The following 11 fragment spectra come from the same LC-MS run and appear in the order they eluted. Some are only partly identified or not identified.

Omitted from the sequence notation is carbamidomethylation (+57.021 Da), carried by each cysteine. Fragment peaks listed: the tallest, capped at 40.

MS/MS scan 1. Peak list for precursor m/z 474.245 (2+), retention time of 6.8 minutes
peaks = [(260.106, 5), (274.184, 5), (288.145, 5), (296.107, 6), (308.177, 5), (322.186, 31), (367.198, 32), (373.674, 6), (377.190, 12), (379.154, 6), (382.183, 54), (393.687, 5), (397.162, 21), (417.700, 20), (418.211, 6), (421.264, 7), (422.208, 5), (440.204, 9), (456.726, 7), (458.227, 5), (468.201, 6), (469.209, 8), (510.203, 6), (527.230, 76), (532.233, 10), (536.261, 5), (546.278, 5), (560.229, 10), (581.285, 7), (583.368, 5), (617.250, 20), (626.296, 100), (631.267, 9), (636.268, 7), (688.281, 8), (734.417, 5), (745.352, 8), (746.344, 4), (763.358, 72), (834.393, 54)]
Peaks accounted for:
y3: 367.198
y4: 527.230
y5: 626.296
y6: 763.358
y6²⁺: 382.183
y7: 834.393
y7²⁺: 417.700
b3: 322.186
b5: 581.285
y4-NH3: 510.203
y6-NH3²⁺: 373.674
int(VC): 260.106
int(AHVC): 468.201
int(HVCY): 560.229
Proposed sequence: IAHVCYGK, probability 0.99
PTMs: only the fixed ones
Elemental formula: C42H66N12O11S
Matched intensity: 71%
Bonds covered: 5 of 7
Stretches of unproven order: Y6-K8

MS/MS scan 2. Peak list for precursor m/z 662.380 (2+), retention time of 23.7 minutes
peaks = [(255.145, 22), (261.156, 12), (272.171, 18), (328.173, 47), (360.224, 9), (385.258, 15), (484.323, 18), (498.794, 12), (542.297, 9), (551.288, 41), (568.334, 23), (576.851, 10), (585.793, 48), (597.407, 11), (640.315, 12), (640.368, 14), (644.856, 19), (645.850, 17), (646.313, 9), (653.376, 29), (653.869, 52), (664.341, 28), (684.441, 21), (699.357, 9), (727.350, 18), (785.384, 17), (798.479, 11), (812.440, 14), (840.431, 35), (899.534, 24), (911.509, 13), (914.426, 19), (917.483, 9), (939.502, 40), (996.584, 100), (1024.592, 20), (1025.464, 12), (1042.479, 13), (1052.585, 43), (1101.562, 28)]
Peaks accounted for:
y2: 272.171
y3: 385.258
y4: 484.323
y5: 597.407
y6: 684.441
y7: 798.479
y8: 899.534
y9: 996.584
y9²⁺: 498.794
y10²⁺: 576.851
b3: 328.173
b6: 640.315
b7: 727.350
b8: 840.431
b9: 939.502
b10: 1052.585
y2-NH3: 255.145
y10-NH3²⁺: 568.334
a7: 699.357
a8: 812.440
a9: 911.509
a10: 1024.592
p-H2O²⁺: 653.376
p-NH3²⁺: 653.869
Proposed sequence: GNRPTNSIVLPR, probability 0.99
PTMs: none
Elemental formula: C56H98N20O17
Matched intensity: 67%
Bonds covered: 9 of 11
Stretches of unproven order: G1-N2, P11-R12

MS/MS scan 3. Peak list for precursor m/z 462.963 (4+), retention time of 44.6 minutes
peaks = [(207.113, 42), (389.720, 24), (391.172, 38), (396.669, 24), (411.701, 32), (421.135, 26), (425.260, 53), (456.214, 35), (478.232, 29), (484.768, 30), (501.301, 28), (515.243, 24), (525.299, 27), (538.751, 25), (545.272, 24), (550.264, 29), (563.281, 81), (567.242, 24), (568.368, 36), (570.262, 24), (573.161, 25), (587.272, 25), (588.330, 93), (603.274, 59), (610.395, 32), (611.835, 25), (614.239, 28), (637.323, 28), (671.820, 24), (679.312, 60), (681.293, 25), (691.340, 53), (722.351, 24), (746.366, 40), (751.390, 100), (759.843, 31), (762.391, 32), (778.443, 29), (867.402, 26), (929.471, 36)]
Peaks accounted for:
y3: 425.260
y4: 588.330
y5: 751.390
y6²⁺: 456.214
b6: 722.351
a2: 207.113
int(PDKFD): 603.274
Proposed sequence: FSPDKFDTCYYIHR, probability 0.90
PTMs: only the fixed ones
Elemental formula: C85H117N21O24S
Matched intensity: 28%
Bonds covered: 5 of 13
Stretches of unproven order: F1-F6, D7-T8, I12-R14

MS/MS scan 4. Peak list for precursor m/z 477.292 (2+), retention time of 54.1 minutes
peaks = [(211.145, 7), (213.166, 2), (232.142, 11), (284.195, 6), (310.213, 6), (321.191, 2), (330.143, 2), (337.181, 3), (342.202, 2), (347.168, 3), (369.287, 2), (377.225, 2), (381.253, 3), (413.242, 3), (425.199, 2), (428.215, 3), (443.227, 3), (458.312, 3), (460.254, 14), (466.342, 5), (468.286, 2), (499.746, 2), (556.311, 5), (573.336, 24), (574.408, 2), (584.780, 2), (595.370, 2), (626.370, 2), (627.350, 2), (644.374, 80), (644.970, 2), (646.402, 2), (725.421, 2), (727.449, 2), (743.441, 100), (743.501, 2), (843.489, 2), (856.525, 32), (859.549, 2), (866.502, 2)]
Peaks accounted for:
y2: 232.142
y3: 347.168
y4: 460.254
y5: 573.336
y6: 644.374
y7: 743.441
y8: 856.525
b2: 211.145
b3: 310.213
b4: 381.253
y3-NH3: 330.143
y4-NH3: 443.227
y5-NH3: 556.311
y6-H2O: 626.370
y6-NH3: 627.350
p-H2O²⁺: 468.286
int(LLD): 342.202
int(ALLD): 413.242
Proposed sequence: PLVALLDGR, probability 0.90
PTMs: none
Elemental formula: C43H76N12O12
Matched intensity: 86%
Bonds covered: 7 of 8
Stretches of unproven order: G8-R9

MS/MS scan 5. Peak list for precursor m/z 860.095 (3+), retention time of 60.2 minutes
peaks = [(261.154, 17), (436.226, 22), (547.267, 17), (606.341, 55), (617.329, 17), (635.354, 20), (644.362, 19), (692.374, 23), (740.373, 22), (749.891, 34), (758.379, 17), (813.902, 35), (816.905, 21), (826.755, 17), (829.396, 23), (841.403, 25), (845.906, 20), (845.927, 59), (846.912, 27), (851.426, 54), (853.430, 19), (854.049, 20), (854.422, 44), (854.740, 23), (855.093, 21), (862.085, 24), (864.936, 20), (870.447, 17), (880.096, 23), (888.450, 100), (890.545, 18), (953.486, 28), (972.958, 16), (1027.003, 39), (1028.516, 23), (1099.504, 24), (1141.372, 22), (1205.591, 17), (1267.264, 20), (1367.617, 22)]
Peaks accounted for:
y2: 261.154
y5: 617.329
y7: 851.426
y12: 1367.617
y15²⁺: 845.927
b7: 888.450
b10²⁺: 606.341
b14²⁺: 813.902
b7-H2O: 870.447
b13-H2O²⁺: 740.373
b17-NH3²⁺: 972.958
p-NH3³⁺: 854.422
Proposed sequence: WSIHQHVPLLGNDETSFEQVNK, probability 0.90
PTMs: none
Elemental formula: C115H172N32O36
Matched intensity: 42%
Bonds covered: 6 of 21
Stretches of unproven order: W1-V7, P8-L10, G11-E14, S16-F17, E18-V20, N21-K22

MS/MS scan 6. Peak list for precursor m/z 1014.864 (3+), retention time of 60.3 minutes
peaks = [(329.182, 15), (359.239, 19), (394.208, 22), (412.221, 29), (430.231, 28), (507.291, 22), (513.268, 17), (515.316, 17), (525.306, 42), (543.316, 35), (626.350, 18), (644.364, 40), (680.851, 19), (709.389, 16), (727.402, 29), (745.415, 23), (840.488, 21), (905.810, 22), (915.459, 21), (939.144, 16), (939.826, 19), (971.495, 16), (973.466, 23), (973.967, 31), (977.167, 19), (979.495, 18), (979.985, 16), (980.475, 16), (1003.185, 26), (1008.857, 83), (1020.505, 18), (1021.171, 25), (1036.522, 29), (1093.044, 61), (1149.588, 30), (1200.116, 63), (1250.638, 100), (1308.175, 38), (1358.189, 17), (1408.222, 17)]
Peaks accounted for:
y3: 359.239
y13²⁺: 680.851
y23²⁺: 1250.638
y26²⁺: 1408.222
b3: 329.182
b4: 430.231
b5: 543.316
b6: 644.364
b7: 745.415
b22²⁺: 1200.116
y5-H2O: 513.268
y10-NH3: 1020.505
b4-H2O: 412.221
b5-H2O: 525.306
b6-H2O: 626.350
b7-H2O: 727.402
b8-H2O: 840.488
a5: 515.316
p-H2O³⁺: 1008.857
Proposed sequence: INTTLTTLDLGRNRIGHEGAQHLGDALR, probability 0.90
PTMs: none
Elemental formula: C128H216N44O42
Matched intensity: 56%
Bonds covered: 9 of 27
Stretches of unproven order: I1-N2, L8-I15, G16-H22, L23-D25, A26-R28

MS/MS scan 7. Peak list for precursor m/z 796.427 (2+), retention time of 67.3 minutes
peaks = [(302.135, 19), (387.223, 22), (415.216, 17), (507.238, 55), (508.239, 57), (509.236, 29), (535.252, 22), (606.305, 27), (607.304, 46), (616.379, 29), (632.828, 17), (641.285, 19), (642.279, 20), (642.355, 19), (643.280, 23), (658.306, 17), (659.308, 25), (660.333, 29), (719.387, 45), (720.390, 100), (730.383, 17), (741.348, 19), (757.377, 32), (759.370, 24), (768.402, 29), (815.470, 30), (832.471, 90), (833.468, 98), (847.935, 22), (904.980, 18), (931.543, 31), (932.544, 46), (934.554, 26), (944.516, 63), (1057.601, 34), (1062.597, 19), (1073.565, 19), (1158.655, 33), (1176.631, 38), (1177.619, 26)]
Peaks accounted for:
y5: 616.379
y7: 815.470
y8: 944.516
y9: 1057.601
y10: 1158.655
b5: 535.252
b7-H2O: 759.370
Proposed sequence: SAQFTLEQAQSLLR, probability 0.90
PTMs: none
Elemental formula: C69H114N20O23
Matched intensity: 17%
Bonds covered: 5 of 13
Stretches of unproven order: S1-F4, Q8-A9, Q10-R14
Likely co-fragmented peptide: VSDINEVILVGGMSR, 2+, precursor 794.92. Ions: b3 302.135, y5 507.238, y6 606.305, b6 658.306, y7 719.387, b7 757.377, y8 832.471, y9 931.543

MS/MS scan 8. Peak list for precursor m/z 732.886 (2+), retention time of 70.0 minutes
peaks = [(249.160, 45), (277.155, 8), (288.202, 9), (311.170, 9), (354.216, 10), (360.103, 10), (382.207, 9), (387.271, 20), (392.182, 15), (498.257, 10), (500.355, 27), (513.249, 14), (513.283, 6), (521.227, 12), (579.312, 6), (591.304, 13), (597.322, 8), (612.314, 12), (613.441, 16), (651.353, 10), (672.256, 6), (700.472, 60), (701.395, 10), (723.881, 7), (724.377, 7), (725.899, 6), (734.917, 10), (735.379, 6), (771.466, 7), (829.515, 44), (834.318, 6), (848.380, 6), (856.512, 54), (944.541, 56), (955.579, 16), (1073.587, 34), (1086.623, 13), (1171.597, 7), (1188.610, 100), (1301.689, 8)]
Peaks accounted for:
y2: 288.202
y3: 387.271
y4: 500.355
y5: 613.441
y6: 700.472
y7: 829.515
y8: 944.541
y9: 1073.587
y10: 1188.610
y11: 1301.689
y11²⁺: 651.353
b2: 277.155
b3: 392.182
b4: 521.227
b7-H2O: 834.318
a2: 249.160
p-H2O²⁺: 723.881
p-NH3²⁺: 724.377
int(DED): 360.103
Proposed sequence: YLDEDESILVLR, probability 0.99
PTMs: none
Elemental formula: C65H105N15O23
Matched intensity: 67%
Bonds covered: 10 of 11
Stretches of unproven order: L11-R12

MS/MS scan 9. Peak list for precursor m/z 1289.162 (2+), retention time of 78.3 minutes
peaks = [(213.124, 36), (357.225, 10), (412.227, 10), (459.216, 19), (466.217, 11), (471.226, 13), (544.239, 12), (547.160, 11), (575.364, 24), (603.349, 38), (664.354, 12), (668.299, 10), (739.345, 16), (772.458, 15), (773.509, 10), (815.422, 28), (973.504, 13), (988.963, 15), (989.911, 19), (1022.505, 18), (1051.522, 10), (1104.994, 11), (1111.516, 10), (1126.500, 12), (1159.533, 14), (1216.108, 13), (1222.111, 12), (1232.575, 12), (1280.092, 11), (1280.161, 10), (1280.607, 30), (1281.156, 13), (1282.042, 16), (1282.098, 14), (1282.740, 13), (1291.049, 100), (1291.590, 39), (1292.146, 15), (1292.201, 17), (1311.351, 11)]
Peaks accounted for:
y7: 772.458
b5: 603.349
b7: 815.422
b9: 973.504
b23²⁺: 1216.108
b3-H2O: 357.225
p-H2O²⁺: 1280.161
Proposed sequence: KVFVEPDGTGLTCSLSNNVLDAIK, probability 0.60; something unlisted, probability 0.40

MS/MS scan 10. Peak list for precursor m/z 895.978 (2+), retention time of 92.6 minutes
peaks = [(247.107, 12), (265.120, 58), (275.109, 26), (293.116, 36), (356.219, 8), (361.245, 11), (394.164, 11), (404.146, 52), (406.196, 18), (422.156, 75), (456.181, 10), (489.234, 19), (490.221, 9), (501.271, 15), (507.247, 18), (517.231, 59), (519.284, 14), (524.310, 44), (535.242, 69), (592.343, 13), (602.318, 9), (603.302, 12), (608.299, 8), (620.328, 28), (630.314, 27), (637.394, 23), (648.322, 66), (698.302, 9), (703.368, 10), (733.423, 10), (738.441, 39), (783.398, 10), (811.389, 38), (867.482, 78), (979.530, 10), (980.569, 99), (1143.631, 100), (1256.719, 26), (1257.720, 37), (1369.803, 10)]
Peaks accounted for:
y3: 361.245
y4: 524.310
y5: 637.394
y6: 738.441
y7: 867.482
y8: 980.569
y9: 1143.631
y10: 1256.719
y11: 1369.803
b2: 293.116
b3: 422.156
b4: 535.242
b5: 648.322
b6: 811.389
b3-H2O: 404.146
b4-H2O: 517.231
b5-H2O: 630.314
a2: 265.120
a3: 394.164
a4: 507.247
a5: 620.328
a6: 783.398
int(ELL): 356.219
int(YEL): 406.196
int(YELL): 519.284
y10 13C: 1257.720
Proposed sequence: EYELLYIETLYTIK, probability 0.99
PTMs: none
Elemental formula: C86H131N15O26
Matched intensity: 86%
Bonds covered: 10 of 13
Stretches of unproven order: E1-Y2, T12-K14

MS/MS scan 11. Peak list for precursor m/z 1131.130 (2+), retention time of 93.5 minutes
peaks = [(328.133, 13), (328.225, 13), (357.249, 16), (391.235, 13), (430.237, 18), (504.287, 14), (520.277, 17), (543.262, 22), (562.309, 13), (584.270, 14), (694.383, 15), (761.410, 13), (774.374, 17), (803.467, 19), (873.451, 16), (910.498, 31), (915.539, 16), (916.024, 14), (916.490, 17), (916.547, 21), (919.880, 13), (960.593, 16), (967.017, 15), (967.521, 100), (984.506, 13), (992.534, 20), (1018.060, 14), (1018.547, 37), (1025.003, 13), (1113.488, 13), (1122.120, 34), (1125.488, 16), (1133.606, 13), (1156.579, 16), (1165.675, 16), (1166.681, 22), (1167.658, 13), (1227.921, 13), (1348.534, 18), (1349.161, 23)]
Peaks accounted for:
y7: 915.539
y9: 1165.675
y15²⁺: 967.521
y16²⁺: 1018.060
b3: 328.225
b8: 910.498
p-H2O²⁺: 1122.120
int(EINW): 543.262
y9 13C: 1166.681
Proposed sequence: ILTPEEINWHLLQLCLLR, probability 0.90
PTMs: only the fixed ones
Elemental formula: C104H169N27O27S
Matched intensity: 35%
Bonds covered: 5 of 17
Stretches of unproven order: P4-N8, H10-L11, L12-R18

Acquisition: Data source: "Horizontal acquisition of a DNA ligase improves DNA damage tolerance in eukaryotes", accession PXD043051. Organism of origin: Adineta vaga. The sample: material: whole animal soluble protein extract. Protease used: trypsin. Recorded on timsTOF Pro.